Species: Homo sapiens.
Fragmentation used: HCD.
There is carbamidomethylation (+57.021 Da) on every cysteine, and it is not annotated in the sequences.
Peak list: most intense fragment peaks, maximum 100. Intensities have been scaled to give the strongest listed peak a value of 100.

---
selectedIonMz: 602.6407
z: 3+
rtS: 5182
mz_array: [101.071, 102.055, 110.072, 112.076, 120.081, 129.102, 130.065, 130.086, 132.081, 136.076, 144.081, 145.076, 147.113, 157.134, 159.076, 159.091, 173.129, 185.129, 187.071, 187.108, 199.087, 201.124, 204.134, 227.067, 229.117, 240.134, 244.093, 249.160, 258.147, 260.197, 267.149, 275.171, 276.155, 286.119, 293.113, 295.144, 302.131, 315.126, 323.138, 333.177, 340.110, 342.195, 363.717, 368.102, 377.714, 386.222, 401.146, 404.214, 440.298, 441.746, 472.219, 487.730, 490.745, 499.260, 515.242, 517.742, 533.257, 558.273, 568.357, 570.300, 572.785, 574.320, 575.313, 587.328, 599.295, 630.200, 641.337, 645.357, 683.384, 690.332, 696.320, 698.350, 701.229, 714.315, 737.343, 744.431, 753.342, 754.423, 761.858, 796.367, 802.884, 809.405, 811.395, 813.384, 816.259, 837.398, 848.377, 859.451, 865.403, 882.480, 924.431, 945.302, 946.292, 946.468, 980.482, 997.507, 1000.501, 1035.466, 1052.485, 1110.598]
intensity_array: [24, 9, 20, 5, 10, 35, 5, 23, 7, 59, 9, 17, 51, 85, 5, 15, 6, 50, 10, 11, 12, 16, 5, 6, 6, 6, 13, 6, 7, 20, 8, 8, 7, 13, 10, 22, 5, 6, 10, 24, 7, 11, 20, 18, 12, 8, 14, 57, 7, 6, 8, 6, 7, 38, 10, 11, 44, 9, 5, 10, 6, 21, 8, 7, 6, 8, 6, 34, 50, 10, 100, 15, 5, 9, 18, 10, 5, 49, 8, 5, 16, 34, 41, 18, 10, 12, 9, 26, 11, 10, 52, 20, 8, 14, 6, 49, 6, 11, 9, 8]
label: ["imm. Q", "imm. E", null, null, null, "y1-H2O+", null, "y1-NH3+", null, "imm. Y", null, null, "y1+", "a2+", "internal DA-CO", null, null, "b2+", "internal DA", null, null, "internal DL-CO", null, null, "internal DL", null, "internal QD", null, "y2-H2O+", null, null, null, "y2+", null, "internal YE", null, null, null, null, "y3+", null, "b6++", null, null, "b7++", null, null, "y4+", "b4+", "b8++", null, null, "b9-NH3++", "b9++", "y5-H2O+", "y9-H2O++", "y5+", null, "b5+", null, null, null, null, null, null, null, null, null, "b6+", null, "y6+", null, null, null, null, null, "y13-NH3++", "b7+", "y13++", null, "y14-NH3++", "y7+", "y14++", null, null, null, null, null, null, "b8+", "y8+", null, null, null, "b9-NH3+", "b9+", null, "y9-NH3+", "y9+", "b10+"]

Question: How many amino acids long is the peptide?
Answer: 16 residues.

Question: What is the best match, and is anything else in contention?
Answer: ALVRQDAQDLYEAGEK, 0.99

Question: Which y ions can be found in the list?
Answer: y1, y2, y3, y4, y5, y6, y7, y8, y9, y13 and y14.